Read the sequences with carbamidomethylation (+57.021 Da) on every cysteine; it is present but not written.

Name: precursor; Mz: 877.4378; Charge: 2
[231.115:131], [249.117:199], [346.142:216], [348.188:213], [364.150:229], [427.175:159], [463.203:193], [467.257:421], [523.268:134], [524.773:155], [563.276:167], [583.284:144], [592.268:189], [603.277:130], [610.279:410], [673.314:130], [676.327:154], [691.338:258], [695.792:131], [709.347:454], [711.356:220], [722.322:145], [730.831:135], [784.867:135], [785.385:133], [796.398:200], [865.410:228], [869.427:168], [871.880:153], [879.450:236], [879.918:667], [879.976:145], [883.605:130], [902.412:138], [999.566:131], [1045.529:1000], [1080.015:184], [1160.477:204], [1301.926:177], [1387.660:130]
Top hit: FDTFVVPCVVASGDIK, probability 60%; alternatively none of these, probability 40%
Marked peaks:
346.142,b3-H2O+
348.188,int TFV
364.150,b3+
523.268,y10++
592.268,b5-H2O+
610.279,b5+
691.338,b6-H2O+
709.347,b6+
1045.529,y10+

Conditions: Experimental condition: organism: Macaca fascicularis; material: sperm. The digest was prepared with trypsin. Spectra were acquired on timsTOF Pro.